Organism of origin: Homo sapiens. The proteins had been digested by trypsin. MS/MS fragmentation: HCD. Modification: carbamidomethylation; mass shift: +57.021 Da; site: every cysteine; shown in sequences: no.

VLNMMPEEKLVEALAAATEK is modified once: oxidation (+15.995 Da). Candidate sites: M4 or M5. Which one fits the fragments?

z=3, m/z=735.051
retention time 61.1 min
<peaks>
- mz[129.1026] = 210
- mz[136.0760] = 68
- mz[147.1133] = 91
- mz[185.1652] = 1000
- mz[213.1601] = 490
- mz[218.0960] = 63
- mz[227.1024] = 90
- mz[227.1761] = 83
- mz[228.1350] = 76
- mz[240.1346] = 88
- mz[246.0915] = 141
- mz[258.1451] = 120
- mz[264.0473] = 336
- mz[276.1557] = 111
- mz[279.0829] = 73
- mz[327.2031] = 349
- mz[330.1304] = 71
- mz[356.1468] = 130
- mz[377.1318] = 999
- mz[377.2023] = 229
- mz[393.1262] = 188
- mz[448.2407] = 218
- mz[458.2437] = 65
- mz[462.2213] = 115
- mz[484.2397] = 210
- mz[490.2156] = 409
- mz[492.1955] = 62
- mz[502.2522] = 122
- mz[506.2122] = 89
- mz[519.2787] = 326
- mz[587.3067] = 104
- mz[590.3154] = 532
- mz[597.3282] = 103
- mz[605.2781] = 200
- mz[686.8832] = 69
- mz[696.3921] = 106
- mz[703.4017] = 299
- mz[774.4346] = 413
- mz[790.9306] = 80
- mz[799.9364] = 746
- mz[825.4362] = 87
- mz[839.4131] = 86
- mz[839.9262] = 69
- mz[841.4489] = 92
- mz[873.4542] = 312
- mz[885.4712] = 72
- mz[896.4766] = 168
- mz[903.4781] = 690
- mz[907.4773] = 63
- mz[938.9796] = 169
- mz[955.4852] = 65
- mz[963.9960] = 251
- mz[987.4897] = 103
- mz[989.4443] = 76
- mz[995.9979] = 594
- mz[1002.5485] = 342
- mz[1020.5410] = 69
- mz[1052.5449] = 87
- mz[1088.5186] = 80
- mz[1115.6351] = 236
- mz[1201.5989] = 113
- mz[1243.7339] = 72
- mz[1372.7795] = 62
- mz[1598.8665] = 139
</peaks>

Take b4 at 458.2437 and y16++ at 873.4542: this evidence fits M5 and not M4. Answer: M5 (VLNMM(ox)PEEKLVEALAAATEK).

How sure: almost certain
Ions assigned:
147.1133,y1
276.1557,y2
377.2023,y3
448.2407,y4
519.2787,y5
590.3154,y6
703.4017,y7
774.4346,y8
903.4781,y9
1002.5485,y10
1115.6351,y11
1243.7339,y12
1372.7795,y13
686.8832,y13++
1598.8665,y15
799.9364,y15++
873.4542,y16++
938.9796,y17++
995.9979,y18++
1052.5449,y19++
213.1601,b2
327.2031,b3
458.2437,b4
605.2781,b5
1088.5186,b9
1201.5989,b10
129.1026,y1-H2O
258.1451,y2-H2O
502.2522,y5-NH3
885.4712,y9-H2O
790.9306,y15-H2O++
963.9960,y18-CH4SO++
987.4897,y18-NH3++
1020.5410,y19-CH4SO++
955.4852,b18-H2O++
185.1652,a2
218.0960,int. NM-CO
227.1024,int. PE
228.1350,int. LN
246.0915,int. NM
279.0829,int. MM(ox)
356.1468,int. PEE
393.1262,int. NMM(ox)
484.2397,int. PEEK
506.2122,int. LNMM(ox)
597.3282,int. PEEKL
696.3921,int. PEEKLV